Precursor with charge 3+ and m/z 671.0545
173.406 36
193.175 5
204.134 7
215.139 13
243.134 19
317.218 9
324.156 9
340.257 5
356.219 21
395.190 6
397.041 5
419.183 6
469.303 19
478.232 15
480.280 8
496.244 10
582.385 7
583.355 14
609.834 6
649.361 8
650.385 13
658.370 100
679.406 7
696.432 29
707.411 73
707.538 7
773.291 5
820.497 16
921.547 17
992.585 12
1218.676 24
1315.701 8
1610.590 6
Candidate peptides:
#1 IELILNPPEATLGAVYLGK (near certain, 99%)
Mods: none | Mass error: +0.8 ppm | Intensity explained: 79% | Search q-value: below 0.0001 | Protein: Polyribonucleotide nucleotidyltransferase (pnp, A0A0D8FYI0) | Residues the ladder does not order: I1-E2, P8-E9, A14-V15, G18-K19
Identified fragments: 658.370 -> y13++; 707.411 -> y7; 696.432 -> b6; 1218.676 -> y12; 356.219 -> b3; 243.134 -> b2; 469.303 -> b4; 921.547 -> y9; 820.497 -> y8; 650.385 -> y6; 215.139 -> a2; 992.585 -> y10; 496.244 -> int. PPEAT; 324.156 -> int. PPE; 317.218 -> y3; 480.280 -> y4; 649.361 -> y13-H2O++; 204.134 -> y2; 679.406 -> b6-NH3; 582.385 -> b5; 395.190 -> int. PPEA; 609.834 -> y12++

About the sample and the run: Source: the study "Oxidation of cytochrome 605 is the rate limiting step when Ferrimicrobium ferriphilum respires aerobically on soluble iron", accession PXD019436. Species: Ferrimicrobium acidiphilum DSM 19497. Conditions of this sample: strain: DSM 19497; material: cells. Enzyme used for proteolysis: trypsin. Instrument: Orbitrap Fusion; fragmentation: HCD.